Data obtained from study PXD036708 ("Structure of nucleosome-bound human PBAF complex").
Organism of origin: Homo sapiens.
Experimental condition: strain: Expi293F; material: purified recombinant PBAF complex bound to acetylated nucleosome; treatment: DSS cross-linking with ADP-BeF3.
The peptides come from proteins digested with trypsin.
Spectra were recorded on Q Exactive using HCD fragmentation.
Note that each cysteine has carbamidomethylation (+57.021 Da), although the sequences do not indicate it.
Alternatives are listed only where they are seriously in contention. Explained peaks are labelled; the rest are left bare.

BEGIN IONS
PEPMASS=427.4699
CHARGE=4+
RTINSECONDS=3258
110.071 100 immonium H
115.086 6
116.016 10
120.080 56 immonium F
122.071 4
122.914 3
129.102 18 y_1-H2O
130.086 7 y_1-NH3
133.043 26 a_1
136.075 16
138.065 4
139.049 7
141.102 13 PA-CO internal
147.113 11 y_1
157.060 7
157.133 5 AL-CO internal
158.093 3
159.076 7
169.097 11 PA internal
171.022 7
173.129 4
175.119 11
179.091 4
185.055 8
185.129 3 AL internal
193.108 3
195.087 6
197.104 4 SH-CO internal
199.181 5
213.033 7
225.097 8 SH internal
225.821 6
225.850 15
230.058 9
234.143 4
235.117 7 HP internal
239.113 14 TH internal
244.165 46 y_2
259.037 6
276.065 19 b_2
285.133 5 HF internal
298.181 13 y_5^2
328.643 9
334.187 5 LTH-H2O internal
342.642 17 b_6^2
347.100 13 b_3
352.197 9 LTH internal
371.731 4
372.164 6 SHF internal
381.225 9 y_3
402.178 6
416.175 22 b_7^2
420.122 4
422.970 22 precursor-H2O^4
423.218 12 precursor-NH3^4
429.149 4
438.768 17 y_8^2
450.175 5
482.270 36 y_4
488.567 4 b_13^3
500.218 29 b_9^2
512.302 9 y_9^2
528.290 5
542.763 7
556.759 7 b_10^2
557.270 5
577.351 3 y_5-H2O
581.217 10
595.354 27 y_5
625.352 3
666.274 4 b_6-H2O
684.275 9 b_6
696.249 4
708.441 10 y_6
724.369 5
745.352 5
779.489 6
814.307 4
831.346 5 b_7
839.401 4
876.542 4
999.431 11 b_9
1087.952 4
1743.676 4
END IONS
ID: CDALSHFPALLTHPK
Est. probability: 0.99
Alternatives: none
Modified residues: only the fixed ones; Theoretical neutral mass: 1705.8610 Da; Explained intensity: 71%; Bonds covered: 10 of 14; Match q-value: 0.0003; From protein: Importin subunit alpha-3 (KPNA4, O00629); Protein's organism: Homo sapiens; Observed mass: 1705.850 Da; Cleavage: one end was not made by the enzyme; Order not shown by the fragments: C1-D2, L4-H6, P8-A9